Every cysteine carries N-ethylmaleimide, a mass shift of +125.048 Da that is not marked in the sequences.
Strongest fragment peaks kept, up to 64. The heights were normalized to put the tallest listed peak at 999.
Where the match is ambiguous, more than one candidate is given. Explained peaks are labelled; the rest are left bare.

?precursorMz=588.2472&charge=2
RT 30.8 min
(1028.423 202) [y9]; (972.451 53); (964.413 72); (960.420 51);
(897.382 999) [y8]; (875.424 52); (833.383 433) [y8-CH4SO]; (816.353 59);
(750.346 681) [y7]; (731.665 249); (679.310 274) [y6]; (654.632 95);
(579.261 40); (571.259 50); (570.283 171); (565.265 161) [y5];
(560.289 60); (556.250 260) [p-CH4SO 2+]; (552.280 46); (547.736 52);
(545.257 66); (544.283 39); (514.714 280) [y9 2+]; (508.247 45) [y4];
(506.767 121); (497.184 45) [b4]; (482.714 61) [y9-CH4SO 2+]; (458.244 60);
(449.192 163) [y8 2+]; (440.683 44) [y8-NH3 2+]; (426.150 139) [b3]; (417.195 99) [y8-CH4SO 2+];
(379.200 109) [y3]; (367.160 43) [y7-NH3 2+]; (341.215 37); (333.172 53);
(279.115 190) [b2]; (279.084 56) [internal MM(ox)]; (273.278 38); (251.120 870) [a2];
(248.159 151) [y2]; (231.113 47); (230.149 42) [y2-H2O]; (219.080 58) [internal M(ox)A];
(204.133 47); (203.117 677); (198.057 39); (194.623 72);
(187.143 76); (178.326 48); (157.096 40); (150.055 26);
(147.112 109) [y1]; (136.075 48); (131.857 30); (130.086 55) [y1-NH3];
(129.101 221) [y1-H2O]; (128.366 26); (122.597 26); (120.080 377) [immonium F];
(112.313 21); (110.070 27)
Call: FMM(ox)ANGEMTK
Certainty: almost certain
Other candidates: n/a
Modified residues: oxidation on M3 | Molecular formula: C48H78N12O16S3 | Error: -1.9 ppm | Share of listed intensity explained: 69%

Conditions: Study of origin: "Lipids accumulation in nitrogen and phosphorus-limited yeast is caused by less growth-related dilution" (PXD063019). The study's record names Yarrowia lipolytica and Rhodotorula toruloides. Sample details: strain: IFO0880; material: cells; method: label-free data-dependent acquisition, Orbitrap Fusion Lumos. enzyme=trypsin. The data were collected using HCD fragmentation.